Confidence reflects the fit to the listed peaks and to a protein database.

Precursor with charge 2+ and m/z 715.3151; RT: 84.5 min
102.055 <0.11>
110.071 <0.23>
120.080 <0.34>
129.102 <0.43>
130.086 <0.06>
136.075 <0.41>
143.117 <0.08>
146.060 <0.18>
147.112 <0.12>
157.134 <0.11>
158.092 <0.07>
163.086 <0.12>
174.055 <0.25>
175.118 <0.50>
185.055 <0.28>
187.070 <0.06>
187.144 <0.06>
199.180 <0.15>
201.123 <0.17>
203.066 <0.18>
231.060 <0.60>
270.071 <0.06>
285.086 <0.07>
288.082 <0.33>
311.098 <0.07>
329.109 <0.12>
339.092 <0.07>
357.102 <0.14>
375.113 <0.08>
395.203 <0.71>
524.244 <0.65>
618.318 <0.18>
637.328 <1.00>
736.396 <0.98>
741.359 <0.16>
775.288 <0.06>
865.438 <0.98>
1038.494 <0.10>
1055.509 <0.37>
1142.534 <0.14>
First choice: DDGSW[Trp->Kynurenin]EVIEGYR
Confidence: 0.90
PTMs: oxidation to kynurenine on W5; Matched intensity: 70%; Bonds covered: 9 of 11
Fragment ions:
102.055 <0.11> "immonium E"
110.071 <0.23> "?"
120.080 <0.34> "?"
129.102 <0.43> "?"
130.086 <0.06> "?"
136.075 <0.41> "immonium Y"
143.117 <0.08> "?"
146.060 <0.18> "?"
147.112 <0.12> "?"
157.134 <0.11> "?"
158.092 <0.07> "y1-NH3"
163.086 <0.12> "?"
174.055 <0.25> "?"
175.118 <0.50> "y1"
185.055 <0.28> "?"
187.070 <0.06> "EG internal"
187.144 <0.06> "?"
199.180 <0.15> "?"
201.123 <0.17> "?"
203.066 <0.18> "a2"
231.060 <0.60> "b2"
270.071 <0.06> "b3-H2O"
285.086 <0.07> "?"
288.082 <0.33> "b3"
311.098 <0.07> "?"
329.109 <0.12> "?"
339.092 <0.07> "?"
357.102 <0.14> "b4-H2O"
375.113 <0.08> "b4"
395.203 <0.71> "y3"
524.244 <0.65> "y4"
618.318 <0.18> "?"
637.328 <1.00> "y5"
736.396 <0.98> "y6"
741.359 <0.16> "?"
775.288 <0.06> "b7-H2O"
865.438 <0.98> "y7"
1038.494 <0.10> "y8-NH3"
1055.509 <0.37> "y8"
1142.534 <0.14> "y9"

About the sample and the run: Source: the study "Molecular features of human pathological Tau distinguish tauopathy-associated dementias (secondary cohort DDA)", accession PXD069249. The biological material was derived from Homo sapiens. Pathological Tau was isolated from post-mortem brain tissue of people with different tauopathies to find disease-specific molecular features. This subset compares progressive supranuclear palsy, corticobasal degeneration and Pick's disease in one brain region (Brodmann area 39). Recorded for this sample: material: brain tissue, Brodmann area 39; extract: sarkosyl-insoluble fraction; clinical group: corticobasal degeneration. The sample was digested using trypsin. MS instrument: Q Exactive HF | fragmentation: HCD.